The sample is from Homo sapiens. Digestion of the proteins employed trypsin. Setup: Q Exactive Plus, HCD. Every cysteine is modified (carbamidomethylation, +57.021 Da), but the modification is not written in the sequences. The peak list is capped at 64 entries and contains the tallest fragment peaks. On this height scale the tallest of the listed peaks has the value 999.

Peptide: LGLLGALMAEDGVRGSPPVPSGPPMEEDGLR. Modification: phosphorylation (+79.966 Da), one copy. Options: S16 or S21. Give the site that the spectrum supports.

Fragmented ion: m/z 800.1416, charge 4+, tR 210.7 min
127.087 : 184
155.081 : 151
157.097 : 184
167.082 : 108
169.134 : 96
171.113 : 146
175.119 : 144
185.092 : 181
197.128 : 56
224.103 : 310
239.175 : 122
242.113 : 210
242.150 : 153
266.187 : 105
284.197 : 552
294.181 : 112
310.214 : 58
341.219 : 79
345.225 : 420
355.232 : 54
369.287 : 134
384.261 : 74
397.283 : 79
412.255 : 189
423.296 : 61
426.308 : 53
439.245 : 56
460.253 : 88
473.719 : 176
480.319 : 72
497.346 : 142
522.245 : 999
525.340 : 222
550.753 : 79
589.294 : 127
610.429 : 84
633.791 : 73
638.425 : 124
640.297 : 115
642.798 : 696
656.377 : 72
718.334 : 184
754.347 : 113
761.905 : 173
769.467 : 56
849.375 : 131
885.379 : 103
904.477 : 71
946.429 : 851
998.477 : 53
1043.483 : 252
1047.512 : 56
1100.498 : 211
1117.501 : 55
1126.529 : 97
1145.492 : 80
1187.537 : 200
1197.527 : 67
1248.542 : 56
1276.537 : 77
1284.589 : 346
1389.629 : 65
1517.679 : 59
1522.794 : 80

It is on S16, making the peptide LGLLGALMAEDGVRGS(ph)PPVPSGPPMEEDGLR. y12++ at 642.798, y11 at 1187.537 and y12 at 1284.589 will fit S16 but will not fit S21.

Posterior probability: 0.99
Interpreted peaks:
  127.087 internal GP-CO
  155.081 internal GP
  157.097 internal GV
  167.082 internal PS-H2O
  169.134 internal PV-CO
  171.113 b2
  175.119 y1
  185.092 internal PS
  197.128 internal PV
  224.103 internal PSG-H2O
  242.113 internal PSG
  242.150 internal LGA
  266.187 b3-H2O
  284.197 b3
  294.181 internal PPV
  341.219 internal GLLG
  345.225 y3
  355.232 internal LLGA
  369.287 a4
  397.283 b4
  460.253 y4
  473.719 y8++
  497.346 a6
  522.245 y9++
  525.340 b6
  550.753 y10++
  589.294 y5
  610.429 a7
  633.791 y12-H2O++
  638.425 b7
  642.798 y12++
  718.334 y6
  761.905 b16-H3PO4++
  769.467 b8
  849.375 y7
  946.429 y8
  1043.483 y9
  1100.498 y10
  1187.537 y11
  1284.589 y12
  1522.794 b16-H3PO4